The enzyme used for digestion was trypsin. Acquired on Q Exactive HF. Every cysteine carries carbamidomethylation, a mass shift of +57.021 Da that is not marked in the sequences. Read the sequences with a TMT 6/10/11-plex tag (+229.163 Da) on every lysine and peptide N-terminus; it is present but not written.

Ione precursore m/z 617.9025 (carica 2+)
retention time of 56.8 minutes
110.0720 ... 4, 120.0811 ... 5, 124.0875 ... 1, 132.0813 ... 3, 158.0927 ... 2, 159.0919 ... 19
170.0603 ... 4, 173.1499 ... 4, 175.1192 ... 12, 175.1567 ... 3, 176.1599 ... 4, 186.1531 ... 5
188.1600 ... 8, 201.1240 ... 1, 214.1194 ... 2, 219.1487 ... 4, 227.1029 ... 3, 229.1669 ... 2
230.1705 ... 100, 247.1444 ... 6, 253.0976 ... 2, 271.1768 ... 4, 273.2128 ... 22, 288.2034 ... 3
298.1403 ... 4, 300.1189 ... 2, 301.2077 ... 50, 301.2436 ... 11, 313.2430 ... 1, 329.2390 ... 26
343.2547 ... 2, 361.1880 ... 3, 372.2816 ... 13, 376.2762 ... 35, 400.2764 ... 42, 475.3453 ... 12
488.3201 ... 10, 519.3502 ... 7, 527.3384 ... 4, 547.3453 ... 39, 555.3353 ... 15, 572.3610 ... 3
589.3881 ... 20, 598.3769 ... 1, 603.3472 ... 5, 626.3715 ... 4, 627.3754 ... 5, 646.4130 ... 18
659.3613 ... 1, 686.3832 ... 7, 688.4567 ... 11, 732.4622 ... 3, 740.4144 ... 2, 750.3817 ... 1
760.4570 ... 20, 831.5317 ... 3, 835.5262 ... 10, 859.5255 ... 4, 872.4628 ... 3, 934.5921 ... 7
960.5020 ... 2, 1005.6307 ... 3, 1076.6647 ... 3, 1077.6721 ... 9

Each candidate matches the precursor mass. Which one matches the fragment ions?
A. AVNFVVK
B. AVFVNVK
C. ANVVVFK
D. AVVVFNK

Best fit: B

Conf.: very high
Ions assigned: 376.2762: y1, 475.3453: y2, 589.3881: y3, 688.4567: y4, 835.5262: y5, 934.5921: y6, 301.2077: b1, 400.2764: b2, 547.3453: b3, 646.4130: b4, 760.4570: b5, 859.5255: b6, 572.3610: y3-NH3, 273.2128: a1, 372.2816: a2, 519.3502: a3, 732.4622: a5, 831.5317: a6, 214.1194: internal-VN, 219.1487: internal-VF-CO, 247.1444: internal-VF, 361.1880: internal-FVN, 120.0811: immonium F, 230.1705: whole tag
Probable second peptide in the scan: VPEANSSWM(ox)DTVIR, charge 3, m/z 617.32; its peaks: 175.1192: y1, 288.2034: y2, 488.3201: y4, 555.3353: b3, 603.3472: y5, 626.3715: b4, 740.4144: b5, 750.3817: y6